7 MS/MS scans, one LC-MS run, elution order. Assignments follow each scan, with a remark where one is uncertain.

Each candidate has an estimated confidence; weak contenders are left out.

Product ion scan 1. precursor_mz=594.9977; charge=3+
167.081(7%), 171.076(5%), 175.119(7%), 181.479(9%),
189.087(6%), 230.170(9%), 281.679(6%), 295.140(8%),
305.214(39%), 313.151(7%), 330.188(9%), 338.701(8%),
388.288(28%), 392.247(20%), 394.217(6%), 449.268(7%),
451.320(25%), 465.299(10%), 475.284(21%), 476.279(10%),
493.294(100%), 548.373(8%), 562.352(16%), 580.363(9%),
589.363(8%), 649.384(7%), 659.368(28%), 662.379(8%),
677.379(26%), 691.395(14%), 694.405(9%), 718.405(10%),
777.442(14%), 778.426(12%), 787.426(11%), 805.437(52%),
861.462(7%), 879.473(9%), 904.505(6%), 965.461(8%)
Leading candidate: [TMTpro]-STPSQVTS[Dehydrated]EEK[TMTpro]
ID confidence: weak
Other contenders: [TMTpro]-STPSQVTSE[Dehydrated]EK[TMTpro] [very weak]; [TMTpro]-STPSQVTSEE[Dehydrated]K[TMTpro] [very weak]
Ions assigned, assuming the first: internal TS[Dehydrated] (171.076) | y2-H2O 2+ (281.679) | internal PSQ-H2O (295.140) | tag ion (305.214) | internal PSQ (313.151) | b1 (392.247) | y1 (451.320) | a2 (465.299) | b2-H2O (475.284) | b2 (493.294) | a3 (562.352) | y2 (580.363) | a4 (649.384) | b4-H2O (659.368) | b4 (677.379) | y3-H2O (691.395) | a5 (777.442) | y4 (778.426) | b5-H2O (787.426) | b5 (805.437) | y5-H2O (861.462) | y5 (879.473) | b6 (904.505)

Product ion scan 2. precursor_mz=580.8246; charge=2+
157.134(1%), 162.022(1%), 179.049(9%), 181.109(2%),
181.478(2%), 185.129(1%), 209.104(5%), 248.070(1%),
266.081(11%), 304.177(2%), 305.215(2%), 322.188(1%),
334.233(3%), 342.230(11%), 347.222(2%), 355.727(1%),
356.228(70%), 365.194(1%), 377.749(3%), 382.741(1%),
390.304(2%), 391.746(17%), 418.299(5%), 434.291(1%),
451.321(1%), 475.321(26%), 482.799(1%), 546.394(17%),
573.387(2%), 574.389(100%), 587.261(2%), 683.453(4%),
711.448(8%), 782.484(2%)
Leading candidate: [TMTpro]-LGVHALSC[Carbamidomethyl]
ID confidence: very strong
Ions assigned: internal AL-CO (157.134) | y1 (179.049) | internal HA-CO (181.109) | internal AL (185.129) | internal HA (209.104) | y2-H2O (248.070) | y2 (266.081) | tag ion (305.215) | internal HAL (322.188) | b4-H2O 2+ (347.222) | b4 2+ (356.228) | internal GVHA (365.194) | b5-H2O 2+ (382.741) | a1 (390.304) | b5 2+ (391.746) | b1 (418.299) | b2 (475.321) | b7-H2O 2+ (482.799) | a3 (546.394) | b3 (574.389) | y5 (587.261) | a4 (683.453) | b4 (711.448) | b5 (782.484)

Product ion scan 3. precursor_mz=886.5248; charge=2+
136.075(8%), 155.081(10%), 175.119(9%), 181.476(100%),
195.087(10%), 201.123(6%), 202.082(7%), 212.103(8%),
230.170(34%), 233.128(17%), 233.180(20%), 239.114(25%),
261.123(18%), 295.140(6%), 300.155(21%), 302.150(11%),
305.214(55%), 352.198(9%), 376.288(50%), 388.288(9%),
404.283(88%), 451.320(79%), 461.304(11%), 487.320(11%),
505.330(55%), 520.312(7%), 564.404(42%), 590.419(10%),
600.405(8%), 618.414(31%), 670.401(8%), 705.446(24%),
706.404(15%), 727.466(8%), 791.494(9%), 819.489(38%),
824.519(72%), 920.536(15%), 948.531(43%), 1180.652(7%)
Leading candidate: [TMTpro]-VTLSNQ[Deamidated]PYIK[TMTpro]
ID confidence: very strong
Ions assigned: Y immonium (136.075) | internal LS (201.123) | internal SN (202.082) | internal PY-CO (233.128) | internal PY (261.123) | tag ion (305.214) | a1 (376.288) | b1 (404.283) | y1 (451.320) | b2-H2O (487.320) | b2 (505.330) | y2 (564.404) | a3 (590.419) | b3-H2O (600.405) | b3 (618.414) | b4 (705.446) | y3 (727.466) | a5 (791.494) | b5 (819.489) | y4 (824.519) | a6 (920.536) | b6 (948.531)

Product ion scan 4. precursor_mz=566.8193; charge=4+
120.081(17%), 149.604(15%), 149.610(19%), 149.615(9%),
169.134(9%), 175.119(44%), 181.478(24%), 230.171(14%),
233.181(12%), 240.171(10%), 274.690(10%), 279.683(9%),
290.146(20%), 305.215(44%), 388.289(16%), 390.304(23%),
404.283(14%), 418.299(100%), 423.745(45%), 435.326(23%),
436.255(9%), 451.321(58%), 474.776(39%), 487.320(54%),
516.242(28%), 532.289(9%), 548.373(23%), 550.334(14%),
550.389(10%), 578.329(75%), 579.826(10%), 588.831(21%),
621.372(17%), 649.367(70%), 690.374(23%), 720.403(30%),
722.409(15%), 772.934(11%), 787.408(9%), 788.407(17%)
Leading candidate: [TMTpro]-LC[Carbamidomethyl]AATAT[Dehydrated]ILDK[TMTpro]PEDR
ID confidence: moderate
Other contenders: [TMTpro]-LC[Carbamidomethyl]AAT[Dehydrated]ATILDK[TMTpro]PEDR [very weak]
Ions assigned, assuming the first: y1 (175.119) | y2 (290.146) | tag ion (305.215) | a1 (390.304) | b1 (418.299) | y5 2+ (474.776) | y4 (516.242) | y6 2+ (532.289) | a2 (550.334) | b2 (578.329) | y7-H2O 2+ (579.826) | y7 2+ (588.831) | a3 (621.372) | b3 (649.367) | b4 (720.403) | y10 2+ (722.409) | y11 2+ (772.934)

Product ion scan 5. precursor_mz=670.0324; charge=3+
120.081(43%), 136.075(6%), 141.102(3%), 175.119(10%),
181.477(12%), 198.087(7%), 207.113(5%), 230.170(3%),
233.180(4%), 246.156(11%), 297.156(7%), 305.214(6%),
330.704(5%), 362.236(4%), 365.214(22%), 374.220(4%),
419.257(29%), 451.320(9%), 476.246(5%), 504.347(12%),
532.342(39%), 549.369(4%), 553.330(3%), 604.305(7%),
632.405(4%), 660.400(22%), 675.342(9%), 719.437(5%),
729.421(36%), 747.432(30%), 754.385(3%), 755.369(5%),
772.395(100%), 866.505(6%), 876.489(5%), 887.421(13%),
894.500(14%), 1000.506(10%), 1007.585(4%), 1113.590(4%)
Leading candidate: [TMTpro]-GGLQSFLLDPAQTEAR as its M+1 isotope
ID confidence: very strong
Ions assigned: F immonium (120.081) | y1 (175.119) | y2 (246.156) | internal PAQ (297.156) | tag ion (305.214) | b1 (362.236) | b2 (419.257) | y4 (476.246) | a3 (504.347) | b3 (532.342) | y5 (604.305) | a4 (632.405) | b4 (660.400) | y6 (675.342) | a5 (719.437) | b5-H2O (729.421) | b5 (747.432) | y7-H2O (754.385) | y7-NH3 (755.369) | y7 (772.395) | a6 (866.505) | b6-H2O (876.489) | y8 (887.421) | b6 (894.500) | y9 (1000.506) | b7 (1007.585) | y10 (1113.590)

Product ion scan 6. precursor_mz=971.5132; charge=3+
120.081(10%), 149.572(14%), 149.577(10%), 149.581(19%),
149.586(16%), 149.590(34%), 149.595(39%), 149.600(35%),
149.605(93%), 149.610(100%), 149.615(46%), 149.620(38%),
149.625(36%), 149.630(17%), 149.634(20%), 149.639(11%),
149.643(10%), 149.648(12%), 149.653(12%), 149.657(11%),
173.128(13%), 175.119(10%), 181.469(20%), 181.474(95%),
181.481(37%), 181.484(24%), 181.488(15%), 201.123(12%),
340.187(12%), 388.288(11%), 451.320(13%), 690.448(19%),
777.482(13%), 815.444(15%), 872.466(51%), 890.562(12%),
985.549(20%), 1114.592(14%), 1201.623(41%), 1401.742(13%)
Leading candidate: [TMTpro]-KGSLSIEDTFESISELGPLELMGR
ID confidence: weak
Other contenders: K[TMTpro]GSLSIEDTFESISELGPLELMGR [very weak]
Ions assigned, assuming the first: F immonium (120.081) | y1 (175.119) | internal PLE (340.187) | b4 (690.448) | b5 (777.482) | y7 (815.444) | y8 (872.466) | b6 (890.562) | y9 (985.549) | y10 (1114.592) | y11 (1201.623) | y13 (1401.742)

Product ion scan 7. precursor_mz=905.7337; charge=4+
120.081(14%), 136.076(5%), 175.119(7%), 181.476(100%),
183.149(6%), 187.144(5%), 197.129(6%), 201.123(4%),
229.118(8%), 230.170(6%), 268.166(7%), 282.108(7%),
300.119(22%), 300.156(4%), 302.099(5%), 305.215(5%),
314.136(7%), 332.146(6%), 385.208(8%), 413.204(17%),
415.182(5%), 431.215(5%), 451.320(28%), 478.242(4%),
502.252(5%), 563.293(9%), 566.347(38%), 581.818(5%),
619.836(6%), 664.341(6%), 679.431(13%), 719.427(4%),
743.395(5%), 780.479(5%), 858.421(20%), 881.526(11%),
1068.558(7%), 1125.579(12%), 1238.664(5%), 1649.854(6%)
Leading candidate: GHHVAQLDPLGILDADLDSFVPSDLITTIDK[TMTpro]
ID confidence: strong
Ions assigned: F immonium (120.081) | internal VP (197.129) | internal LD-CO (201.123) | internal LD (229.118) | internal PLG (268.166) | internal PSD-H2O (282.108) | internal PSD (300.119) | internal LDA (300.156) | internal DAD (302.099) | tag ion (305.215) | b3-H2O (314.136) | b3 (332.146) | b4-H2O (413.204) | internal LDAD (415.182) | b4 (431.215) | y1 (451.320) | b9 2+ (478.242) | b5 (502.252) | b11 2+ (563.293) | y2 (566.347) | b12 2+ (619.836) | y3 (679.431) | b7 (743.395) | y4 (780.479) | b8 (858.421) | y5 (881.526) | b10 (1068.558) | b11 (1125.579) | b12 (1238.664)

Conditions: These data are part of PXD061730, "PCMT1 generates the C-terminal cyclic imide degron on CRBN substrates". The study's record names Homo sapiens and Mus musculus. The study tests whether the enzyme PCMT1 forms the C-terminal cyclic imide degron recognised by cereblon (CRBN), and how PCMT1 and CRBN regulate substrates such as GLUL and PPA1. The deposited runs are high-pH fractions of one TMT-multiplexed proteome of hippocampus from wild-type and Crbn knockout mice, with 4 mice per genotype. Sample conditions: run type: fraction series; material: hippocampus; tmt channels: wild type and Crbn knockout mice (4 each); fraction: 14. The digesting enzyme was trypsin. The spectra come from Orbitrap Eclipse, and fragmentation was by HCD.